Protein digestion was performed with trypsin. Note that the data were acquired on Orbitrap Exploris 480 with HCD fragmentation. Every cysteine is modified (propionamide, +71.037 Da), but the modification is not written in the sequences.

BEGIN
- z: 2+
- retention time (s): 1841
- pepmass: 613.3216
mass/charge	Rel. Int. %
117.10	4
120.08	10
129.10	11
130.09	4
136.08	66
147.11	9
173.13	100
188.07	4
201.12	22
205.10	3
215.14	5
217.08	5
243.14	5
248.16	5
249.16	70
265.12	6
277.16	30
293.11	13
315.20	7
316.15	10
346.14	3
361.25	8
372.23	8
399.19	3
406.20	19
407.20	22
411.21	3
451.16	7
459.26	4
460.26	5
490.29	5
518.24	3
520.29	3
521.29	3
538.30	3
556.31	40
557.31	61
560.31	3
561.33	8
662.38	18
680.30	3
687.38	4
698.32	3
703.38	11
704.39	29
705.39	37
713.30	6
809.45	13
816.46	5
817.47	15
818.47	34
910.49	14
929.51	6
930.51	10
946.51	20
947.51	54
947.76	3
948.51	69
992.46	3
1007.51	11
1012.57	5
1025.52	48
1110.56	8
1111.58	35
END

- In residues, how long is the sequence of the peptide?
  It has 11 residues.

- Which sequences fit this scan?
  1. SIDTFTAELTK, probability 0.99

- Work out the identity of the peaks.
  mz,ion
120.08,immonium F
129.10,y1-H2O
130.09,y1-NH3
147.11,y1
173.13,a2
201.12,b2
248.16,y2
316.15,b3
361.25,y3
399.19,b4-H2O
490.29,y4
561.33,y5
662.38,y6
809.45,y7
910.49,y8
1007.51,y9-H2O
1025.52,y9

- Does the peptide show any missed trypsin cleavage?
  No.

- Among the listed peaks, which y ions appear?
  y1, y2, y3, y4, y5, y6, y7, y8 and y9.